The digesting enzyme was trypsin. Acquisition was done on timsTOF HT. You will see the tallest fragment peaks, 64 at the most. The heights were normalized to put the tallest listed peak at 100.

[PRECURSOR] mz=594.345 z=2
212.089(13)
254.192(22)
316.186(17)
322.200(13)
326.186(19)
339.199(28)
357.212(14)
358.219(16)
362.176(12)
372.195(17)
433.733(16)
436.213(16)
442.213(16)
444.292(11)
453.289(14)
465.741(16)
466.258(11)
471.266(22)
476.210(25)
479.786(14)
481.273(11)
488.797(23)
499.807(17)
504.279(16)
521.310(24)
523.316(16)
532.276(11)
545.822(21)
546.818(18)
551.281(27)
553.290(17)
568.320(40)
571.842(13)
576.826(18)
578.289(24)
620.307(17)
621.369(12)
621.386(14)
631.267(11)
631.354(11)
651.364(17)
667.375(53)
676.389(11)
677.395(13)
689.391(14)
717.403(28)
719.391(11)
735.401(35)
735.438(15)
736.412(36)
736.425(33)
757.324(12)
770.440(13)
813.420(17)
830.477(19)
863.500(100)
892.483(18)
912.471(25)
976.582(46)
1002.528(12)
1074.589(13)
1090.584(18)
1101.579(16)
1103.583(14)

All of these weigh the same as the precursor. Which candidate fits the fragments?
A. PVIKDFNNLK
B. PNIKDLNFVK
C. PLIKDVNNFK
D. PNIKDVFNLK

D fits best. Matched b and y ions per candidate: 1 for A, 7 for B, 1 for C and 9 for D.

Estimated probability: 0.99
Interpreted peaks: 357.212 -> y3-NH3 | 453.289 -> b4 | 479.786 -> y8-H2O++ | 488.797 -> y8++ | 504.279 -> y4-NH3 | 521.310 -> y4 | 545.822 -> y9++ | 551.281 -> b5-NH3 | 568.320 -> b5 | 667.375 -> b6 | 717.403 -> y6-H2O | 735.401 -> y6 | 863.500 -> y7 | 976.582 -> y8